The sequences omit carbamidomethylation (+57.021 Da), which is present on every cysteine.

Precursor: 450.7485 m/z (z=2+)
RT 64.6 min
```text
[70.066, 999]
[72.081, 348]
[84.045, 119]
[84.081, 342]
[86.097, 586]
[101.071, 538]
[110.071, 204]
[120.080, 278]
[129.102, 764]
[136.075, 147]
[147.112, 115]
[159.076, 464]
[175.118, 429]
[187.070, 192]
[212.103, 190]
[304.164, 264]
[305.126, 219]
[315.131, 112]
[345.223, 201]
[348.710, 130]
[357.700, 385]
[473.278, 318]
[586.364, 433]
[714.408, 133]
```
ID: DAQIQGLR
ID confidence: confident
Chemical formula: C37H65N13O13 | Mass error: -0.0 ppm | Cleavages seen: 5 of 7 | Neutral mass: 899.482 Da | Order not shown by the fragments: D1-A2, G6-L7
What each peak is: {"84.05": "immonium Q-NH3", "86.10": "immonium L/I", "101.07": "immonium Q", "159.08": "a2", "175.12": "y1", "187.07": "b2", "315.13": "b3", "345.22": "y3", "473.28": "y4", "586.36": "y5"}

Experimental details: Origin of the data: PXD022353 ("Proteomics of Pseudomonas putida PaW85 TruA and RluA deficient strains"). This one is from Pseudomonas putida KT2440. Sample details: strain: PaW85 (KT2440 isogenic); material: whole cells; genotype: rluA deletion; medium: M9 glucose + casamino acids; time: mid-log phase. Digestion: trypsin. For these measurements the instrument was LTQ Orbitrap XL.